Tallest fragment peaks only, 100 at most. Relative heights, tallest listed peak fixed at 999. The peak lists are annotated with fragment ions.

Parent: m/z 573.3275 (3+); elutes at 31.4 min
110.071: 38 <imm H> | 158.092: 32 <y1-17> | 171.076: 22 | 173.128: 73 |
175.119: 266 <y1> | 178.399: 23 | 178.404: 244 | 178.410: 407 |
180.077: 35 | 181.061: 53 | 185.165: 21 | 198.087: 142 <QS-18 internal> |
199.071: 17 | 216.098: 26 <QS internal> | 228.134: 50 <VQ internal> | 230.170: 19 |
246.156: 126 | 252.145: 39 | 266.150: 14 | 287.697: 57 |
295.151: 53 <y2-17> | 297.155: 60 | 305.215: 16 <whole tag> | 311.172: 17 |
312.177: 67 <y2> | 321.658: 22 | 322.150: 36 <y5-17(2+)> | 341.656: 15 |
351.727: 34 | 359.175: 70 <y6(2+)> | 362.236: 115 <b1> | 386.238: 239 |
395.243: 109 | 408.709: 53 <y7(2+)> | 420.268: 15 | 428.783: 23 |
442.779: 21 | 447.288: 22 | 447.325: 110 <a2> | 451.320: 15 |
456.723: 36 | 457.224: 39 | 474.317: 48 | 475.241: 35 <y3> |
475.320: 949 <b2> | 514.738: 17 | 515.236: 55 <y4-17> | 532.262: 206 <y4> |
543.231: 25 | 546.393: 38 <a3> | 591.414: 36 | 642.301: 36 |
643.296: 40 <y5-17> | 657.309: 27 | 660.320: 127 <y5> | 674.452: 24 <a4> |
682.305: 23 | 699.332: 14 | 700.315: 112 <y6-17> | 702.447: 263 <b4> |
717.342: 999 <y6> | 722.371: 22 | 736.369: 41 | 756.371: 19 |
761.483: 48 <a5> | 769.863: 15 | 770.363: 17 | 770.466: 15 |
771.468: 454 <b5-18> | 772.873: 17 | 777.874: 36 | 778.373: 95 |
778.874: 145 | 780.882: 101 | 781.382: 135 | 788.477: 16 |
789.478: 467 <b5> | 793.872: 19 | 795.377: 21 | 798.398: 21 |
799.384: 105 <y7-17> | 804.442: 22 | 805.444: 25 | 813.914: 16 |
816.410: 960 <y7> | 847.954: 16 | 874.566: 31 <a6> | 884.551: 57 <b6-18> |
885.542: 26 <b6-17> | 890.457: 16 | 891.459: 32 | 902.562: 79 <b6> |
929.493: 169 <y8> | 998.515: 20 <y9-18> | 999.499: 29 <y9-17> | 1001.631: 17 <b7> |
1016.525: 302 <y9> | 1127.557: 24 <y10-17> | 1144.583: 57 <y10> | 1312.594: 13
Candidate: [+304.2071]-GIVQSIVGQGYHR (prob. 99%)
PTMs: a TMTpro tag on the N-terminus; Monoisotopic mass: 1716.9596 Da; Explained intensity: 70%; Bonds covered: 12 of 12; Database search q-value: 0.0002; Protein match: CCR4-NOT transcription complex subunit 10 (CNOT10, Q9H9A5); Protein's organism: Homo sapiens; Stretches of unproven order: none

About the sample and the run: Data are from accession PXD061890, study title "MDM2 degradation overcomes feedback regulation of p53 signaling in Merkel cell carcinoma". Biological source: Homo sapiens. The protease used was trypsin. Peptides were fragmented with HCD and the spectra were recorded on Orbitrap Fusion Lumos.